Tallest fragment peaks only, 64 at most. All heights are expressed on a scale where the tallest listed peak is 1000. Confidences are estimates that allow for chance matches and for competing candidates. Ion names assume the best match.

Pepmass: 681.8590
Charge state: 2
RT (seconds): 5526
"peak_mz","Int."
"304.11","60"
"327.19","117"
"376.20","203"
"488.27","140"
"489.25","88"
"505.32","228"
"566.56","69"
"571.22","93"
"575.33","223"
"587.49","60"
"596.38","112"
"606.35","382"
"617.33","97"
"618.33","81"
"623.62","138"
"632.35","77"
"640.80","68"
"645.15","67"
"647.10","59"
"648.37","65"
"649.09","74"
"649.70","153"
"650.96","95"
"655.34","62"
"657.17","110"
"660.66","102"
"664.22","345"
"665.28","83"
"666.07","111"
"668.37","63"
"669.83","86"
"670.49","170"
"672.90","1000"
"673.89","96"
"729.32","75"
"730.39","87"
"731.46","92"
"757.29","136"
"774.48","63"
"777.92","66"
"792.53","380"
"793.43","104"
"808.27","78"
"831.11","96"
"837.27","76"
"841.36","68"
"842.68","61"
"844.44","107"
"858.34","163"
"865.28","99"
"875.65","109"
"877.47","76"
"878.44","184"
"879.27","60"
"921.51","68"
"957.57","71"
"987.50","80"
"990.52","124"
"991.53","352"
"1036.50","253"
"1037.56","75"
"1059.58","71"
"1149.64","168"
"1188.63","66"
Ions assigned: 327.19 b3; 376.20 y1; 488.27 y2-NH3; 505.32 y2; 571.22 b5; 575.33 y7++; 606.35 y3; 672.90 prec-H2O++; 729.32 a6; 757.29 b6; 774.48 y4-H2O; 792.53 y4; 793.43 y4 13C; 841.36 b7-NH3; 858.34 b7; 921.51 y5; 987.50 b8; 1036.50 y6; 1037.56 y6 13C; 1149.64 y7
Potential peptides: {"NVIDEWTEK(+229.16)": "confident, 99%"}
Molecular formula: C58[13C]4H96N13[15N]O20
Precursor mass error: +0.3 ppm
Share of listed intensity explained: 47%
Cleavages seen: 7 of 8
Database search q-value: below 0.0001
Species: Homo sapiens

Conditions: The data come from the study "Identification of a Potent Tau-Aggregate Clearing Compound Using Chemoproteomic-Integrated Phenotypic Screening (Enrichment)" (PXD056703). The sample derives from Homo sapiens. Enzyme: trypsin. The measurements used Orbitrap Fusion Lumos as the mass spectrometer and CID for fragmentation. Fragments were measured at unit resolution, so match them within 0.5 m/z.